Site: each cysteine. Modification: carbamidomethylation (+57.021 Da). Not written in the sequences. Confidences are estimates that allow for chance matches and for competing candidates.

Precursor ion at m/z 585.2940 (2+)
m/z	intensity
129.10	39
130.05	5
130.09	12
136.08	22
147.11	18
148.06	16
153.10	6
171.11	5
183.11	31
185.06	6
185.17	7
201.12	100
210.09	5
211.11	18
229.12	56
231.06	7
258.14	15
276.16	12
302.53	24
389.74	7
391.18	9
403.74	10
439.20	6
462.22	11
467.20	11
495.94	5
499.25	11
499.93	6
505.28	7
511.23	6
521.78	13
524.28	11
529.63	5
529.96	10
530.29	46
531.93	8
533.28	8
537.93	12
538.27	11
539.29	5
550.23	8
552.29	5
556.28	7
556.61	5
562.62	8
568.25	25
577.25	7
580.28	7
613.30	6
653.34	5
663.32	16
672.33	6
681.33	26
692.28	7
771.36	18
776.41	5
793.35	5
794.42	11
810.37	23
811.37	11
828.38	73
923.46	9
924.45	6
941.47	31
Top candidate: EVIGGTNHTLE
Confidence: 99%
Chemical formula: C49H80N14O19; Monoisotopic mass: 1168.5724 Da; Cleavages seen: 6 of 10; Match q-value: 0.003; Precursor neutral mass: 1168.573 Da; Specificity: one end was not made by the enzyme
Peaks accounted for: 201.12 -> a2; 828.38 -> y8; 229.12 -> b2; 941.47 -> y9; 810.37 -> y8-H2O; 211.11 -> b2-H2O; 771.36 -> y7; 148.06 -> y1; 499.25 -> y4; 923.46 -> y9-H2O; 924.45 -> y9-NH3; 613.30 -> y5; 130.05 -> y1-H2O; 171.11 -> int(IG)

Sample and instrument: Protein cleavage by trypsin. Instrument used: Orbitrap Exploris 480. Fragmentation used: HCD.